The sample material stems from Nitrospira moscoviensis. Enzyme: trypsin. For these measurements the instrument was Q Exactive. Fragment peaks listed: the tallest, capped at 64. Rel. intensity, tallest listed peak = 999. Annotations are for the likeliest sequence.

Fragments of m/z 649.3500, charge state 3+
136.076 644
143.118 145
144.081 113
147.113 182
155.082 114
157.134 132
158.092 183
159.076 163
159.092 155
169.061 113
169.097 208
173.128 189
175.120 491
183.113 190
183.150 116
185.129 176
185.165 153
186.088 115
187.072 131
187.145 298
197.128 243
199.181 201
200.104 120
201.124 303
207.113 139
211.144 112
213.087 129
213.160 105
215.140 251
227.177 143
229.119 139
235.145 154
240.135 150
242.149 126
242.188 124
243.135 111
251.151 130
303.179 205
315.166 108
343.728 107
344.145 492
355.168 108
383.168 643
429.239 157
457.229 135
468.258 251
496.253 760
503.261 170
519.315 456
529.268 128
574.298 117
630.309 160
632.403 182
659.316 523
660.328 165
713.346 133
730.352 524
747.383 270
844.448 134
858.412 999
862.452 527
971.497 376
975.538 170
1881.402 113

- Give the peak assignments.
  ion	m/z
y5	519.315
y6 +I	632.403
y8 +DD	862.452
y9 +I	975.538
b4	383.168
b5 +I	496.253
b6 +Y	659.316
b7 +A	730.352
b8 +Q	858.412
b9 +I	971.497
y2-H2O	215.140
y8-H2O	844.448
a5	468.258
internal-SA	159.076
internal-II-CO	199.181
internal-AQ	200.104
internal-ID-CO	201.124
internal-II	227.177
internal-ID	229.119
internal-QI	242.149
internal-IK	242.188
internal-HI	251.151
internal-IDD	344.145
internal-IIDD	457.229
immonium Y	136.076

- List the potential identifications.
  1. SSAHIYAQIIDDIKGTTL, 99%

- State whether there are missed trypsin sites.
  1 left uncut: after K14.

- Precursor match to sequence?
  From the calculated m/z, 649.3458, an error of +6.4 ppm follows.

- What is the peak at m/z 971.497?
  That's b9 at m/z 971.497, in other words the first 9 residues (SSAHIYAQI), charge 1+.